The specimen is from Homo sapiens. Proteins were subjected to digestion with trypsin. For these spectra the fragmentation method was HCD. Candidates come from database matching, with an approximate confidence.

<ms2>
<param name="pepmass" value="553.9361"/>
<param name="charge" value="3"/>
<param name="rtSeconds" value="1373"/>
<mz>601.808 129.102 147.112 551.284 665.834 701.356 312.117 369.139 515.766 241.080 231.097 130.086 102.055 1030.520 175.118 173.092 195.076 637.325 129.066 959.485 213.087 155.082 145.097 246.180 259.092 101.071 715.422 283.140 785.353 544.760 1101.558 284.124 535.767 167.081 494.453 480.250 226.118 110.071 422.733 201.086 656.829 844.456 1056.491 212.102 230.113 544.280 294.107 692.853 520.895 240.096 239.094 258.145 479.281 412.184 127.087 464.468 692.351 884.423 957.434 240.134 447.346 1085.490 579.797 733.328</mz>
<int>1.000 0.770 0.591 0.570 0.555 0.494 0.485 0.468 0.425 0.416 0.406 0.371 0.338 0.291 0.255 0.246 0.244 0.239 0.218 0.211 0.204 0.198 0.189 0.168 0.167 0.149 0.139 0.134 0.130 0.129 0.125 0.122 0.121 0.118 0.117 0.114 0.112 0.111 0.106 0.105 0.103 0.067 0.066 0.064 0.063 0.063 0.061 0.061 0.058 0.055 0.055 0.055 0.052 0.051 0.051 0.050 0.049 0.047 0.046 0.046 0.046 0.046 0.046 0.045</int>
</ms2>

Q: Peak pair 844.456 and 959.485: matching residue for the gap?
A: Between the peaks lies a gap of 115.029, matching aspartate (D), for which the residue mass is 115.027.

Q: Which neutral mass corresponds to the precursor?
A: M = (m/z − 1.00728) × 3 = 1658.786 Da.

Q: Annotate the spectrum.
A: 147.112 (y1+ +K) | 246.180 (y2+ +V) | 715.422 (y7+) | 844.456 (y8+ +E) | 422.733 (y8++) | 959.485 (y9+ +D) | 480.250 (y9++) | 1030.520 (y10+ +A) | 515.766 (y10++) | 1101.558 (y11+ +A) | 551.284 (y11++) | 601.808 (y12++ +T) | 637.325 (y13++ +A) | 665.834 (y14++ +G) | 701.356 (y15++ +A) | 259.092 (b2+ +EE) | 129.102 (y1-H2O+) | 130.086 (y1-NH3+) | 656.829 (y14-H2O++) | 692.351 (y15-H2O++) | 241.080 (b2-H2O+) | 312.117 (b3-H2O+) | 369.139 (b4-H2O+) | 102.055 (a1+) | 231.097 (a2+) | 129.066 (internal AG) | 145.097 (internal AT-CO) | 155.082 (internal AT-H2O) | 173.092 (internal AT) | 201.086 (internal EA) | 212.102 (internal GAT-H2O) | 230.113 (internal GAT) | 101.071 (immonium Q) | 692.853 (y15-H2O++ isotope)

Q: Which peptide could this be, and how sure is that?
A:
1) EEAGATAADEGRGQAVK (confidence 0.99)

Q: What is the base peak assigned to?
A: Ion: y12++. m/z: 601.808. Corresponds to the last 12 residues (TAADEGRGQAVK), charge 2+.

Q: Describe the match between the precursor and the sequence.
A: Referenced to the computed m/z of 553.9359, the error is +0.3 ppm.